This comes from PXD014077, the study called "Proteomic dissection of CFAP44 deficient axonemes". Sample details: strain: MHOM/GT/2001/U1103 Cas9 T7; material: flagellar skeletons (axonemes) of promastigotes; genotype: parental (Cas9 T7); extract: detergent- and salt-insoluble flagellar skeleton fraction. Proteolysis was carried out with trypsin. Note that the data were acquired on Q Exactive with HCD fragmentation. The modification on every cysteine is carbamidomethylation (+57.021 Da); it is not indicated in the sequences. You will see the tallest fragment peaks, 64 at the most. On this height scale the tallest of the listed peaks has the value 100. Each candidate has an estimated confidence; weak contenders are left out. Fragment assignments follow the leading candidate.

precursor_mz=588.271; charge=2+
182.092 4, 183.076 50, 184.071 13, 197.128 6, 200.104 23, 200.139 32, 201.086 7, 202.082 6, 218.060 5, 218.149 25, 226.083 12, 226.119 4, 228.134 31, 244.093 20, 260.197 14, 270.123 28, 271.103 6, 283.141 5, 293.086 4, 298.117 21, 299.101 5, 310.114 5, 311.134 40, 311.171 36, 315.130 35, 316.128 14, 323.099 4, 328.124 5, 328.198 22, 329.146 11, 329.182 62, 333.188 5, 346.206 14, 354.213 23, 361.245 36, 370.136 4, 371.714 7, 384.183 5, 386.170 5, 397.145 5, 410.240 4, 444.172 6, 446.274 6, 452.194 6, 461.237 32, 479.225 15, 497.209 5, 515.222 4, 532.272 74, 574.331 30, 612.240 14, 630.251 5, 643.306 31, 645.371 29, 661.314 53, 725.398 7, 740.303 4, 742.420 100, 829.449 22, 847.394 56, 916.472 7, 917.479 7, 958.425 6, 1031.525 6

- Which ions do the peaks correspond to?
  y2 +AK = 218.15; y3 +Q = 346.21; y4 +D = 461.24; y5 +A = 532.27; y6 +E = 661.31; y7 +W = 847.39; b2 +EA = 201.09; b3 +Q = 329.15; b4 +W = 515.22; y2-H2O = 200.14; y3-H2O = 328.20; y3-NH3 = 329.18; y6-H2O = 643.31; y8-NH3 = 958.43; y8-H2O++ = 479.23; b2-H2O = 183.08; b3-H2O = 311.13; b4-H2O = 497.21; AQ internal = 200.10; DQ internal = 244.09; WE-H2O internal = 298.12; ADQ internal = 315.13; WE internal = 316.13; ADQA internal = 386.17; EADQ internal = 444.17

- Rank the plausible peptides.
  EAQWEADQAK [confident]

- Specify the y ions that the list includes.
  y2, y3, y4, y5, y6 and y7.

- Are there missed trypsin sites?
  Missed cleavages: none.

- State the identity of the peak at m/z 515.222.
  The peak at m/z 515.222 is the ion b4, which here means the first 4 residues (EAQW), charge 1+.